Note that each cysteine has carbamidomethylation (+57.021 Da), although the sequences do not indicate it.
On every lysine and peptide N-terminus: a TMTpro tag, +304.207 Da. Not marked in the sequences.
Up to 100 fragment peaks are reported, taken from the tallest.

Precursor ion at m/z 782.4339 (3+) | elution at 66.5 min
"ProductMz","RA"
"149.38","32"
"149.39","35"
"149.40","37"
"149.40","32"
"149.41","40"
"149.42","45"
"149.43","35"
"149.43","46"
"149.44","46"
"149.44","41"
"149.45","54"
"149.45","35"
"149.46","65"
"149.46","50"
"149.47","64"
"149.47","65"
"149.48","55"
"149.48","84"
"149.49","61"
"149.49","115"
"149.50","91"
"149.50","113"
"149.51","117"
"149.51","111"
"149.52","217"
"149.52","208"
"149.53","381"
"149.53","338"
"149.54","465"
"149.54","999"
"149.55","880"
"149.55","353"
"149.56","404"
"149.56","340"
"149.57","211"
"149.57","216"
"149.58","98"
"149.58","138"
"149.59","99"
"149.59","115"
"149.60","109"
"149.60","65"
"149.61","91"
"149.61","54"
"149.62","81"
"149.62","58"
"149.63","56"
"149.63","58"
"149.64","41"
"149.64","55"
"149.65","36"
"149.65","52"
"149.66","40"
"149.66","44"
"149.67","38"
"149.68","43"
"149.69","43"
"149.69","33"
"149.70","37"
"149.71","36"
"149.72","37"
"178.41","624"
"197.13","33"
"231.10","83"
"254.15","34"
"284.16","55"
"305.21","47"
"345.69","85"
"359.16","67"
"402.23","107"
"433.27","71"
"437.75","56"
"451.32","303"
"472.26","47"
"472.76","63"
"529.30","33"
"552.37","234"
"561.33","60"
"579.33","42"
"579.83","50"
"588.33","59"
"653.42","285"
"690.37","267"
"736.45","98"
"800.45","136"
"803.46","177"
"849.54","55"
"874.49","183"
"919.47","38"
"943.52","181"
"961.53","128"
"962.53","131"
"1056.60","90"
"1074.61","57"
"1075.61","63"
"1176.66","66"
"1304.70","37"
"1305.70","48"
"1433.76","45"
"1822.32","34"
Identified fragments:
y_1	451.32
y_2	552.37
y_3	653.42
y_4	800.45
b_1	433.27
b_2	561.33
b_3	690.37
b_4	803.46
b_5	874.49
b_6	961.53
b_7	1074.61
b_9	1304.70
y_4-CH4SO	736.45
y_5-CH4SO	849.54
b_6-H2O	943.52
b_7-H2O	1056.60
tag ion	305.21
b_6 13C	962.53
b_7 13C	1075.61
b_9 13C	1305.70
Suggested sequence: QQEIASITEQLM[Oxidation]TTK (confidence 99%)
Modifications: oxidation on M12
Error: -0.3 ppm
Matched intensity: 22%
Cleavages seen: 12 of 14
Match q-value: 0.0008
Protein's organism: Homo sapiens

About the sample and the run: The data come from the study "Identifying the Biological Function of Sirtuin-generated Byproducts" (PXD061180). Organism: Homo sapiens. Sample details: strain: HCT116; material: cell lysate; extract: soluble fraction after 48-58 °C heat gradient; multiplexed treatments: water control, O-acetyl-ADP-ribose, ADP-ribose, nicotinamide, NAD, AMP (1 mM each). For digestion, trypsin was used. The instrument was Orbitrap Fusion Lumos, and the fragmentation method was HCD.